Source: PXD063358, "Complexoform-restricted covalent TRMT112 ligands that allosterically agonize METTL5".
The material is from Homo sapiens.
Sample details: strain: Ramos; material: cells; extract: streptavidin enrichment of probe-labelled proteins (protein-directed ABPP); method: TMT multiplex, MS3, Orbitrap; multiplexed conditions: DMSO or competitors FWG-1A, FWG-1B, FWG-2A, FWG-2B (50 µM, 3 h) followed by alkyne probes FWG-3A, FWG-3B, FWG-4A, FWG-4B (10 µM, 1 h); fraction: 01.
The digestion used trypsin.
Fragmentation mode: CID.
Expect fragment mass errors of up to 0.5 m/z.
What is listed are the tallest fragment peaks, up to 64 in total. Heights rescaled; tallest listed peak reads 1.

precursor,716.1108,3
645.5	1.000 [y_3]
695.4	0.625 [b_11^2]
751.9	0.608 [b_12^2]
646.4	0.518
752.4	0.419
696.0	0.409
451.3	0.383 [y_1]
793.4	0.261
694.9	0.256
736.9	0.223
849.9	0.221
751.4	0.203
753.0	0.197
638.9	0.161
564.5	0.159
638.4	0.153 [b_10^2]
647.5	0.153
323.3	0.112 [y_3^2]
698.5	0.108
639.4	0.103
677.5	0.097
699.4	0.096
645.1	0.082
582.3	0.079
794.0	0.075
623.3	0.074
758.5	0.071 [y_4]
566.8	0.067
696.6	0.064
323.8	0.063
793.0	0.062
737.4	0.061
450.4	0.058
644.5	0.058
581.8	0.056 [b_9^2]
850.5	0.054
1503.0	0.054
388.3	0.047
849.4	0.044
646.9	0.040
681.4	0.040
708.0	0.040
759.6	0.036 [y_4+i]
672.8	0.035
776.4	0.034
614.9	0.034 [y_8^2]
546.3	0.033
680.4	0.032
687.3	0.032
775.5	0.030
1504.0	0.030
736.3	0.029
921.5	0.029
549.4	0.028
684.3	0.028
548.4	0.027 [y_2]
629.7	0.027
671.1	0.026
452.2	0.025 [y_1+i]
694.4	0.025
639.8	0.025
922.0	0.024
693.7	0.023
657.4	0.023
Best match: [TMTpro]-DLLGASGLMLLLPPK[TMTpro] - likely, 70% or [TMTpro]-M[Oxidation]LSTPGRSK[TMTpro]IK[TMTpro] - long shot, 5%
More than one sequence is compatible with the scan.
Precursor neutral mass: 2145.311 Da